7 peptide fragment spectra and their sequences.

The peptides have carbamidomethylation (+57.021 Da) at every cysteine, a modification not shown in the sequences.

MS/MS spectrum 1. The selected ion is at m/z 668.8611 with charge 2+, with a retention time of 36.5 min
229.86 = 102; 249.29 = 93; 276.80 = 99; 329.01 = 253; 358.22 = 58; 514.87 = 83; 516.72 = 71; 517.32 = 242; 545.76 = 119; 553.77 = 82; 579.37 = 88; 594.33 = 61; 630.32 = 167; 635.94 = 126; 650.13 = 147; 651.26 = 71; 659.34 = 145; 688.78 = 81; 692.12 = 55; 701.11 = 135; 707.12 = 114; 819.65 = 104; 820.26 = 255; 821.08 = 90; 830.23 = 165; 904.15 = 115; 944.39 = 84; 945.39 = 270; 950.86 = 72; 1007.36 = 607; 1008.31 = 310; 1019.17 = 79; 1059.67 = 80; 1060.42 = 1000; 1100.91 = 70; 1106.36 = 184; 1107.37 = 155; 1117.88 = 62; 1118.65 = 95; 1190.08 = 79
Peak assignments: 517.32 (y5), 630.32 (y6 +I), 701.11 (y7 +A), 830.23 (y8 +E), 945.39 (y9 +D), 1060.42 (y10 +D), 276.80 (b2 +YL), 635.94 (b5 +DDE), 707.12 (b6 +A), 820.26 (b7 +I), 821.08 (b7 M+1)
Peptide candidates: {"YLDDEAISVLAK": "90%"}

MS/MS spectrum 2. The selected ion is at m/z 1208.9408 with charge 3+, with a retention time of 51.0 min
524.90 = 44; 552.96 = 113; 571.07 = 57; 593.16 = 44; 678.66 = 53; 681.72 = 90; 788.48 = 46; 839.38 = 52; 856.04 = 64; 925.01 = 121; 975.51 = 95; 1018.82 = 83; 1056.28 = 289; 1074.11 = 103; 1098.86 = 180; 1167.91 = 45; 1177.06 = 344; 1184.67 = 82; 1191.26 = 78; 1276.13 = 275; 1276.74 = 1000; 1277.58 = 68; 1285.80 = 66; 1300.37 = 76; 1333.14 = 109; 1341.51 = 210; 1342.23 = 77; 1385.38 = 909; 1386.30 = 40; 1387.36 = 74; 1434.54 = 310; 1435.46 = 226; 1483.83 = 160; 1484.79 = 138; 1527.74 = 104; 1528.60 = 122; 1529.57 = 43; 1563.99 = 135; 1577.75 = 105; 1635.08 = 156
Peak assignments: 839.38 (y8), 1276.13 (y23++), 1341.51 (y24++ +M), 1385.38 (y25++ +S), 1434.54 (y26++ +V), 1527.74 (y28++ +SV), 1018.82 (y28+++), 1577.75 (y29++ +V), 1635.08 (y30++ +D), 571.07 (b6), 1563.99 (b29++), 1333.14 (y24-NH3++ or y24-H2O++)
Peptide candidates: {"EAGVDVSVVSMPSFDLFEAQDAAYKEQVLPGAVR": "90%"}

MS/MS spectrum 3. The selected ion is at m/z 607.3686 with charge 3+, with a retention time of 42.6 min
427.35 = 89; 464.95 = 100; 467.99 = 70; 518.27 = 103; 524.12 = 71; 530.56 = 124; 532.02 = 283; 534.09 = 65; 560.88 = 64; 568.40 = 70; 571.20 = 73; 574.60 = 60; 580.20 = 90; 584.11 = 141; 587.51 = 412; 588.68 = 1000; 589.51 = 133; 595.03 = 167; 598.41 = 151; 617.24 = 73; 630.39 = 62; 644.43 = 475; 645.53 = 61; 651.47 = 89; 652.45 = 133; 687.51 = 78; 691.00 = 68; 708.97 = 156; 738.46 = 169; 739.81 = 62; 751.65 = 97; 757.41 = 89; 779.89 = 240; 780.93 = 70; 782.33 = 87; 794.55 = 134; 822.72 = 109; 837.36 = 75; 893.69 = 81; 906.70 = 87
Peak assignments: 530.56 (y5), 587.51 (y6 +G), 644.43 (y7 +G), 757.41 (y8 +I), 893.69 (b8), 588.68 (b11++ +GII), 738.46 (b15++), 580.20 (b11-H2O++), 645.53 (y7 M+1)
Peptide candidates: {"ILKPNDVIGIIGGGQLGR": "90%"}

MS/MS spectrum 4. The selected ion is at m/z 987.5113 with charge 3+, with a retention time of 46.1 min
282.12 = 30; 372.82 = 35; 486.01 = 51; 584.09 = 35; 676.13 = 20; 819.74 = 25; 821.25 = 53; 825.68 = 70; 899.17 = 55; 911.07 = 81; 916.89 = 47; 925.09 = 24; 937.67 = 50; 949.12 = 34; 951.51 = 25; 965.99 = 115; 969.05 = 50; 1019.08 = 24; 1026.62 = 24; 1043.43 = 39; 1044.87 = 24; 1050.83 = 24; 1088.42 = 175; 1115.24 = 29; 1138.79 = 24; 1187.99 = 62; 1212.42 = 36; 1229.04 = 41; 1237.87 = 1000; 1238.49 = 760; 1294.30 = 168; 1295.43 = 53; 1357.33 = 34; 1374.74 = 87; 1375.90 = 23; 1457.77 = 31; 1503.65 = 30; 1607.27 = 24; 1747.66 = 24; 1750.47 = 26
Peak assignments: 1043.43 (y9), 1457.77 (y13), 937.67 (y17++), 965.99 (y18++ +G), 1044.87 (y20++ +GT), 1088.42 (y21++ +S), 1138.79 (y22++ +T), 1237.87 (y24++ +PT), 825.68 (y24+++), 1294.30 (y25++ +I), 1374.74 (y26++ +C), 916.89 (y26+++), 486.01 (b4), 1503.65 (b15), 1747.66 (b17 +PF), 1229.04 (y24-H2O++)
Peptide candidates: {"LVCIPTTSGTGSEVTPFAVITDSETHIK": "90%"}

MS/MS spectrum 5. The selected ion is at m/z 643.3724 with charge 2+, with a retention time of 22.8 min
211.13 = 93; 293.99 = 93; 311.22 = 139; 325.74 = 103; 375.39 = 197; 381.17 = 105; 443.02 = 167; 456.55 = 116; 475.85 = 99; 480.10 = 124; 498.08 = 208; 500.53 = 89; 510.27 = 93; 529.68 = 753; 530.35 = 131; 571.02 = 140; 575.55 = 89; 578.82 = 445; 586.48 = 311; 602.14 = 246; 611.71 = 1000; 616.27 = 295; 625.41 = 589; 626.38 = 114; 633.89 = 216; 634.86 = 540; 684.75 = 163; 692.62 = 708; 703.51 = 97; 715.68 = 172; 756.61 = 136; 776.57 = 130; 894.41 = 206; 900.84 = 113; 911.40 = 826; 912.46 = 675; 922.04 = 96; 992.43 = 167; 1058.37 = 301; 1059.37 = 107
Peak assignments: 602.14 (y5), 911.40 (y8 +PVL), 1058.37 (y9 +M[Oxidation]), 529.68 (y9++), 586.48 (y10++ +I), 571.02 (b5), 211.13 (b2-NH3), 894.41 (b8-H2O or y8-NH3), 1059.37 (y9 M+1)
Peptide candidates: {"NIM[Oxidation]PVLEVKAR": "98%"}

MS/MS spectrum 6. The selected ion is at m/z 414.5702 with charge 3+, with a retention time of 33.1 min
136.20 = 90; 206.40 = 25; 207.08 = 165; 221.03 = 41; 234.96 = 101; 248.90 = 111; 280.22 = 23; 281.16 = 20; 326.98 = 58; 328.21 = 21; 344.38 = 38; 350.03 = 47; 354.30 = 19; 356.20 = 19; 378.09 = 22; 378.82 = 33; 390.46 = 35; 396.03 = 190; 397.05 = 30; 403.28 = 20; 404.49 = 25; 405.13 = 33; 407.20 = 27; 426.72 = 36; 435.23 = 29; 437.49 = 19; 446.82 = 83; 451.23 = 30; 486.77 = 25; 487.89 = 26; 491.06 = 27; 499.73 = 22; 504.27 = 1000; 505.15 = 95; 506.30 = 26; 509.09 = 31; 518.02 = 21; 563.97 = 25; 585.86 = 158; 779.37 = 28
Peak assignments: 779.37 (y6), 446.82 (y7++ +I), 504.27 (y8++ +D), 585.86 (y9++ +Y), 234.96 (b2 +AY), 350.03 (b3 +D), 207.08 (a2), 136.20 (Y immonium)
Peptide candidates: {"AYDIYSRLLK": "90%"}

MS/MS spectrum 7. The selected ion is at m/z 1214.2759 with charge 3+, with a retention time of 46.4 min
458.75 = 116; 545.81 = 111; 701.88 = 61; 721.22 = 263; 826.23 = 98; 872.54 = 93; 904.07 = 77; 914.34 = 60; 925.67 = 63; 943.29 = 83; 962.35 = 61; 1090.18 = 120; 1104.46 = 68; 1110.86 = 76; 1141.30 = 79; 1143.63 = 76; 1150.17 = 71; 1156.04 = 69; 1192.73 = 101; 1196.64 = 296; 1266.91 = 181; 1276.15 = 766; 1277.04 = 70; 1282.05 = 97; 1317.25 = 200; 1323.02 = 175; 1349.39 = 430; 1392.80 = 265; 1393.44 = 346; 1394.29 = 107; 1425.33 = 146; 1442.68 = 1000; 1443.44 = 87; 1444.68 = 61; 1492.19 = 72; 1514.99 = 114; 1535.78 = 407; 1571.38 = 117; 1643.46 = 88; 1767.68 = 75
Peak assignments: 701.88 (y13++), 1110.86 (y20++), 1276.15 (y23++ +PSF), 1349.39 (y24++ +M[Oxidation]), 1393.44 (y25++ +S), 1442.68 (y26++ +V), 962.35 (y26+++), 1492.19 (y27++ +V), 1535.78 (y28++ +S), 943.29 (b10), 545.81 (b11++ +M[Oxidation]), 1156.04 (b22++), 1514.99 (b28++), 1392.80 (b26-H2O++)
Peptide candidates: {"EAGVDVSVVSM[Oxidation]PSFDLFEAQDAAYKEQVLPGAVR": "90%"}

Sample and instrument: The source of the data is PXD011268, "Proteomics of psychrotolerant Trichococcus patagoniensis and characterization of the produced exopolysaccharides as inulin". organism=Trichococcus patagoniensis. Digestion enzyme: trypsin. Mass spectrometer LTQ Orbitrap, fragmentation CID. MS2 resolution: low (0.5 m/z tolerance).